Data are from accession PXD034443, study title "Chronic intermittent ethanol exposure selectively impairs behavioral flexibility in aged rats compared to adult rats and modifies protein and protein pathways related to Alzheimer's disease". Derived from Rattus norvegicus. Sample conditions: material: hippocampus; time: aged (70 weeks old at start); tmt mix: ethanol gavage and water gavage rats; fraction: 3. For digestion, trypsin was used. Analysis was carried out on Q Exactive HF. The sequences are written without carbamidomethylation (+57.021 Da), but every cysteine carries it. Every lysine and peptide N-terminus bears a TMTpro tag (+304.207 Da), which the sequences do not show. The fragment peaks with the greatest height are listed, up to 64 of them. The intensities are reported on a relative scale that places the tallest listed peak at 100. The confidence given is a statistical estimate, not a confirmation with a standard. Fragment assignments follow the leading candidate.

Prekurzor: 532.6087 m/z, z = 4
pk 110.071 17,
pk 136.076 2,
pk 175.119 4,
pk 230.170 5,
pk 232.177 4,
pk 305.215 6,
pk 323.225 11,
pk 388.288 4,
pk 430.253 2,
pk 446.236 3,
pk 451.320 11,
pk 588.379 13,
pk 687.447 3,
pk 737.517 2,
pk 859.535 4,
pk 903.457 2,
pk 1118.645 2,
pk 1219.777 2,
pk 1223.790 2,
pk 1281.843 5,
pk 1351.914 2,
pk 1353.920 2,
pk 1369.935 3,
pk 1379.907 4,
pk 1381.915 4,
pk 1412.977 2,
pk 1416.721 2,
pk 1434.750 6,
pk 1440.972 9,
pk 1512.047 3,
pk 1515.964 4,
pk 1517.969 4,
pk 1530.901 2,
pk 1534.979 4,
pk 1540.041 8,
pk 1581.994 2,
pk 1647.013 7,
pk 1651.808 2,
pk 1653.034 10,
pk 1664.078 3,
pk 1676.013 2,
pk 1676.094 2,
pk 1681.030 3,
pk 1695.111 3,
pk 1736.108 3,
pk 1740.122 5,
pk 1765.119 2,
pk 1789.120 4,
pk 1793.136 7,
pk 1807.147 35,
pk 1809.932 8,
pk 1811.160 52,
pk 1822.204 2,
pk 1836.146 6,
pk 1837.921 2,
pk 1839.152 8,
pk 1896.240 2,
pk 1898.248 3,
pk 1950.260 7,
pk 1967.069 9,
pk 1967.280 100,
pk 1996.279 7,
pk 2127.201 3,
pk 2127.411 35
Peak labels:
  451.320 y1 +K
  588.379 y2 +H
  687.447 y3 +V
  859.535 y5 +TA
  737.517 b1 +K
  1369.935 b4 +KVT
  1440.972 b5 +A
  1540.041 b6 +V
  1351.914 b4-H2O
  1412.977 a5
  1512.047 a6
  2127.411 p
  110.071 immonium H
  305.215 cleaved tag
Possible identities:
1. KKVTAVHK 90%
Modified residues: only the fixed ones; Theoretical neutral mass: 2126.4046 Da; Mass error: +0.5 ppm; Explained intensity: 24%; Bond coverage: 6 of 7; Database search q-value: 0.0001; Protein: Isocitrate dehydrogenase [NAD] subunit gamma 1, mitochondrial (Idh3g, P41565); Location: 214-221; Species: Rattus norvegicus; Observed mass: 2126.406 Da; Residues whose order the peaks leave open: K2-V3